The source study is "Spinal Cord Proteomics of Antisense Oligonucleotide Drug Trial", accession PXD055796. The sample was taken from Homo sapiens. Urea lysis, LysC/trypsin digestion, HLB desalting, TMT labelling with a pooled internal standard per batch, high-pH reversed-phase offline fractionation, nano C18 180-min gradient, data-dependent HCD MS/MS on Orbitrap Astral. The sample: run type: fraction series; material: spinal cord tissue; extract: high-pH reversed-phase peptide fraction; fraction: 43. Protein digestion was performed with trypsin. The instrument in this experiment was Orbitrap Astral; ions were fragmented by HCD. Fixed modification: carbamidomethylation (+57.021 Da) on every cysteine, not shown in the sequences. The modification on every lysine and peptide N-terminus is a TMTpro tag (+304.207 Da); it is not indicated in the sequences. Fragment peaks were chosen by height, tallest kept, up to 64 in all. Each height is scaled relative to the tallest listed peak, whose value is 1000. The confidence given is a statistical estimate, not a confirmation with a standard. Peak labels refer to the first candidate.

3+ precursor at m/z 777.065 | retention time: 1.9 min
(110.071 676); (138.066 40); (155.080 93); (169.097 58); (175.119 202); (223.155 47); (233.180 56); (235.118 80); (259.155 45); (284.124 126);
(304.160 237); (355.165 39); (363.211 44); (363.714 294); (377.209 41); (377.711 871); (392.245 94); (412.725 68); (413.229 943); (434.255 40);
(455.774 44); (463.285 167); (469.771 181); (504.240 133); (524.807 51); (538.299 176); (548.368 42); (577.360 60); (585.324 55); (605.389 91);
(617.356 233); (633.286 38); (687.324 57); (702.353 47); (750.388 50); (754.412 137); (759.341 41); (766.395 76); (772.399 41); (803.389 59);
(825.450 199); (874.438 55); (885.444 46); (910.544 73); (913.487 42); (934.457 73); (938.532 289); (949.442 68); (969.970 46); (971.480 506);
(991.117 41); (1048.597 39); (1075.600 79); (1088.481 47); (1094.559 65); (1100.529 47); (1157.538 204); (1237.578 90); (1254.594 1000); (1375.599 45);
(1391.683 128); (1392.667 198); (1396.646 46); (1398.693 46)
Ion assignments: 110.07 immonium H | 155.08 internal-PG | 169.10 internal-AP | 175.12 y(1) | 235.12 internal-HP | 284.12 internal-PGE | 304.16 y(2) | 377.71 b(5)²⁺ | 392.25 b(1) | 413.23 b(6)²⁺ | 463.29 b(2) | 469.77 b(7)²⁺ | 504.24 y(4) | 538.30 b(8)²⁺ | 617.36 b(4) | 633.29 y(5) | 687.32 y(13)-H2O²⁺ | 754.41 b(5) | 803.39 y(7) | 825.45 b(6) | 874.44 y(8) | 885.44 y(17)²⁺ | 910.54 a(7) | 913.49 b(16)²⁺ | 938.53 b(7) | 971.48 y(9) | 1075.60 b(8) | 1100.53 y(10) | 1157.54 y(11) | 1237.58 y(12)-NH3 | 1254.59 y(12)
Ranking:
1. SAPGHALHPGEPALGEAEER, 99%
PTMs: only the fixed ones; Elemental formula: C94[13C]7H158N28[15N]2O33; Calculated monoisotopic mass: 2328.1783 Da; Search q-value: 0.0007; Source protein: Microtubule-associated protein 1A (MAP1A, P78559); Measured neutral mass: 2328.173 Da